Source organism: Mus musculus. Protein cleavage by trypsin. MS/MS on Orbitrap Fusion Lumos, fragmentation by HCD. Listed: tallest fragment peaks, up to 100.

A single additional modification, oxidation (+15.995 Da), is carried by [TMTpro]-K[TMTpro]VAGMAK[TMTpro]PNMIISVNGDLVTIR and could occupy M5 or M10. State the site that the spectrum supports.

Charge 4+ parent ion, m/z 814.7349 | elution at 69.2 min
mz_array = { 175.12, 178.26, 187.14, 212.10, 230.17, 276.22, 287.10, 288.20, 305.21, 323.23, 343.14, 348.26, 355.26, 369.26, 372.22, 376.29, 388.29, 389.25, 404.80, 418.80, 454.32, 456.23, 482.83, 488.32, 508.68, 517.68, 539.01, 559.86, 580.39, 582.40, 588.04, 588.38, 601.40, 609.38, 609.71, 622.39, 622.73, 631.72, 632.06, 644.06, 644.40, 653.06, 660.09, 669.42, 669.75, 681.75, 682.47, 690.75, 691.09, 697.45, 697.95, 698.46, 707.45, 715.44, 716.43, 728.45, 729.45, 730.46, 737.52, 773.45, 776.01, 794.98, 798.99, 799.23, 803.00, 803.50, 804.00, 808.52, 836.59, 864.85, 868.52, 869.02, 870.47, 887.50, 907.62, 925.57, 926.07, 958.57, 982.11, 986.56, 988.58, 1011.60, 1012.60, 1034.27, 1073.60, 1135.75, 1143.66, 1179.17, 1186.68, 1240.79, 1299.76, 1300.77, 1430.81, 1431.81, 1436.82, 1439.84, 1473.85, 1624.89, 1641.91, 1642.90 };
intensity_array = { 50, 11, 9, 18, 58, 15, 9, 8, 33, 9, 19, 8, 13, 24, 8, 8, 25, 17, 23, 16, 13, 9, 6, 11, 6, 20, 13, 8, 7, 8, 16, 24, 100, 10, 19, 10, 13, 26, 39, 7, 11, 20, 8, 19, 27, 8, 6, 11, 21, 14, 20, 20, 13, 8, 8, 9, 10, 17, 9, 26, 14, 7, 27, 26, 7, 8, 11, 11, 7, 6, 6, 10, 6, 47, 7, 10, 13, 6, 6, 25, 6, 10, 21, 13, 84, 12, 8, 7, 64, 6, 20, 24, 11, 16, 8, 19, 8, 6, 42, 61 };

Assigned site M5: [TMTpro]-K[TMTpro]VAGM[Oxidation]AK[TMTpro]PNMIISVNGDLVTIR. M5, not M10, is consistent with b7+++ at 539.01, y13 at 1430.81 and y15 at 1641.91.

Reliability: 0.99
Marked peaks: 175.12 [y1]; 288.20 [y2]; 389.25 [y3]; 488.32 [y4]; 601.40 [y5]; 716.43 [y6]; 773.45 [y7]; 887.50 [y8]; 986.56 [y9]; 1073.60 [y10]; 1186.68 [y11]; 1299.76 [y12]; 1430.81 [y13]; 1641.91 [y15]; 737.52 [b1]; 369.26 [b1++]; 836.59 [b2]; 418.80 [b2++]; 907.62 [b3]; 454.32 [b3++]; 482.83 [b4++]; 539.01 [b7+++]; 609.38 [b9+++]; 653.06 [b10+++]; 690.75 [b11+++]; 728.45 [b12+++]; 372.22 [y3-NH3]; 870.47 [y8-NH3]; 1624.89 [y15-NH3]; 287.10 [int. NGD]; 343.14 [int. PNM]; 456.23 [int. PNMI]; 715.44 [int. AK[TMTpro]PN]; 305.21 [intact tag]; 609.71 [b9+++ 13C]; 691.09 [b11+++ 13C]; 1300.77 [y12 13C]; 1431.81 [y13 13C]; 1642.90 [y15 13C]